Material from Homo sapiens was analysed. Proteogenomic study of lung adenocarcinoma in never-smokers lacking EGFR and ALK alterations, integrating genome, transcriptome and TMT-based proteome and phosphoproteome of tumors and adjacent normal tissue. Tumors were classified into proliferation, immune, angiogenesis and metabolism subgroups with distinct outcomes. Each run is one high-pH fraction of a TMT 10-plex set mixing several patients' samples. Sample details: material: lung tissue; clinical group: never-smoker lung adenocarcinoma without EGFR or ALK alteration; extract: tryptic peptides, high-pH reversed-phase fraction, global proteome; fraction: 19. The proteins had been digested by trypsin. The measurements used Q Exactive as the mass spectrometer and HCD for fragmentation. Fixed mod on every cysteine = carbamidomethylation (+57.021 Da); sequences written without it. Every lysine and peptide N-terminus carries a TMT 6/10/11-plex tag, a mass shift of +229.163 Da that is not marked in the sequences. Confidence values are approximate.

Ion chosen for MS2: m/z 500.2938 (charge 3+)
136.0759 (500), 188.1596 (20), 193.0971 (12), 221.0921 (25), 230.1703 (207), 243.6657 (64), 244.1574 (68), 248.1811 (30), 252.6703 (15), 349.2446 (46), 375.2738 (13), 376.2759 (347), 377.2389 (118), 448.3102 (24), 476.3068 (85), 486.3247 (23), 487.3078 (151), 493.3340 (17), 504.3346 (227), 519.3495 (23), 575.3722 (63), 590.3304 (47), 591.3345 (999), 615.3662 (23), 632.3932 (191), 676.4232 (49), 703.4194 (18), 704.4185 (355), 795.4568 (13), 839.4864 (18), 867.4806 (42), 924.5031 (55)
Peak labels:
- 376.2759: y1
- 504.3346: y2
- 252.6703: y2^2
- 575.3722: y3
- 632.3932: y4
- 795.4568: y5
- 377.2389: b1
- 476.3068: b2
- 591.3345: b3
- 704.4185: b4
- 867.4806: b5
- 924.5031: b6
- 486.3247: y2-H2O
- 487.3078: y2-NH3
- 244.1574: y2-NH3^2
- 615.3662: y4-NH3
- 349.2446: a1
- 448.3102: a2
- 676.4232: a4
- 839.4864: a5
- 193.0971: internal-YG-CO
- 221.0921: internal-YG
- 136.0759: imm(Y)
- 230.1703: tag ion
Leading candidate: FVDLYGAQK
Conf.: firm
PTMs: only the fixed ones | Mass error: -0.1 ppm | Bonds covered: 8 of 8 | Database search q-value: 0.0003 | Stretches of unproven order: none